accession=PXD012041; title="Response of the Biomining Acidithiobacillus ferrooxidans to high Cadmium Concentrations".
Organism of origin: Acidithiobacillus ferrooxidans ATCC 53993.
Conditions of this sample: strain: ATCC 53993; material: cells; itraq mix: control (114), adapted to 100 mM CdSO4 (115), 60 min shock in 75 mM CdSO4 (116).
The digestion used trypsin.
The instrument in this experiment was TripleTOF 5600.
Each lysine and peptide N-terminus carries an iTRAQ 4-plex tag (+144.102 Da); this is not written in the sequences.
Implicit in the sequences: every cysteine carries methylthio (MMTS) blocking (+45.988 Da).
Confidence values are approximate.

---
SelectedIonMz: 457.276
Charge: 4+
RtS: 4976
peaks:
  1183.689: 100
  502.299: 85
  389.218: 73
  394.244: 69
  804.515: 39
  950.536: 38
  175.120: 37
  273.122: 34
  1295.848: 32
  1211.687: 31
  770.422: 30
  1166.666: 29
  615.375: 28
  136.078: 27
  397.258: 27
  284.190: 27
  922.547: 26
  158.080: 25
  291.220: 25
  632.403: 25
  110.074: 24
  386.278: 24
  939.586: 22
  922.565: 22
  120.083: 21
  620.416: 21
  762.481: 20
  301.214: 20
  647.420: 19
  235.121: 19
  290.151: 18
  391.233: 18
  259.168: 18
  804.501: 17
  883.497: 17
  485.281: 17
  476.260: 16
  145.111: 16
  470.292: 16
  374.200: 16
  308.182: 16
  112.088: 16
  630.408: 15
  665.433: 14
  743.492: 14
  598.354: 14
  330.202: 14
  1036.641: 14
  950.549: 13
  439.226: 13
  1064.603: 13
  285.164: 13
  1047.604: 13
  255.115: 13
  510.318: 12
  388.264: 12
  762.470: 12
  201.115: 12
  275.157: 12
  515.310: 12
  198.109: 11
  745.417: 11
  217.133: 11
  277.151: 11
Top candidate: RLPHRYPFLLVDR (prob. 99%)
Elemental formula: C83[13C]3H136N25[15N]O18
Monoisotopic mass: 1825.0597 Da
Intensity explained: 41%
Backbone bonds with an ion: 8 of 12
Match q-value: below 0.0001
Protein match: 3-hydroxyacyl-[acyl-carrier-protein] dehydratase FabZ (fabZ, A0A2W1KIX4)
Residues: 12-24
Protein's organism: Acidithiobacillus ferrooxidans
Stretches of unproven order: L2-R5, Y6-P7
Ion assignments:
y1 +R	175.120
y2 +D	290.151
y3 +V	389.218
y4 +L	502.299
y5 +L	615.375
b1 +R	301.214
b5	804.501
b7 +YP	1064.603
b8 +F	1211.687
y2-NH3	273.122
y4-NH3	485.281
y5-NH3	598.354
y6-NH3	745.417
b4-H2O	630.408
b5-NH3(2+)	394.244
b6-NH3	950.549
b7-NH3	1047.604
H immonium	110.074
R-NH3 immonium	112.088
F immonium	120.083
Y immonium	136.078
cleaved tag	145.111